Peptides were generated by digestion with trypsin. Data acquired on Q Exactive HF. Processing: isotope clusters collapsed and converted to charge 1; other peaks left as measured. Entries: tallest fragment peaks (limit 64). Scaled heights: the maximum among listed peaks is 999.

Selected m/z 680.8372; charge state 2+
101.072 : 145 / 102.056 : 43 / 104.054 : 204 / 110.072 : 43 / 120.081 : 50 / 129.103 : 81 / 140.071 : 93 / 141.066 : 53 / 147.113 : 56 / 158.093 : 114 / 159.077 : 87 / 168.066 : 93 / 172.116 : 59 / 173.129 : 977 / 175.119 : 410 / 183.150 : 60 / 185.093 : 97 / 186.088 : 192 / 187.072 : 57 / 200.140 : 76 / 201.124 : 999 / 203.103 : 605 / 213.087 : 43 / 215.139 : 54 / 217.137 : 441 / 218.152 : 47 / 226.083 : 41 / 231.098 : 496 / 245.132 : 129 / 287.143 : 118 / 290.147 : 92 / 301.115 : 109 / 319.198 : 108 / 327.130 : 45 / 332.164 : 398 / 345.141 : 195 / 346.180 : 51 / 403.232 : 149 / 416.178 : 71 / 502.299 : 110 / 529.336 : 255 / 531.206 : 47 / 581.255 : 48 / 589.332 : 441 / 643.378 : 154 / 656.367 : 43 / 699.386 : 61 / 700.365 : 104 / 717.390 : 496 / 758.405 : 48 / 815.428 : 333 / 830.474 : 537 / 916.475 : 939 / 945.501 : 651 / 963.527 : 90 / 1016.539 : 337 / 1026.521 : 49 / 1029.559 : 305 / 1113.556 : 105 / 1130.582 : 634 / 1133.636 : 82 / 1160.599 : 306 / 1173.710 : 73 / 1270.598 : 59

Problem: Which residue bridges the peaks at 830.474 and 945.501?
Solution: The spacing comes out at 115.027. That corresponds to aspartate (D), residue mass 115.027.

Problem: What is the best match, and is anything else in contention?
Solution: TENADLQSVLDR
Assignment confidence: 99%

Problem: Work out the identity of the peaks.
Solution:
- 945.501: y8
- 1130.582: y10
- 203.103: a2
- 830.474: y7
- 231.098: b2
- 717.390: y6
- 589.332: y5
- 175.119: y1
- 1016.539: y9
- 345.141: b3
- 186.088: internal NA
- 403.232: y3
- 101.072: immonium Q
- 158.093: y1-NH3
- 502.299: y4
- 301.115: internal NAD
- 1113.556: y10-NH3
- 700.365: y6-NH3
- 290.147: y2
- 159.077: internal AD-CO
- 416.178: b4
- 699.386: y6-H2O
- 187.072: internal AD
- 531.206: b5
- 327.130: b3-H2O
- 213.087: b2-H2O
- 102.056: immonium E

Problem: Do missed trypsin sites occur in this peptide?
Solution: Zero.

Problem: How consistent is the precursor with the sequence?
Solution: By calculation the m/z is 680.8388, which means an error of -2.3 ppm.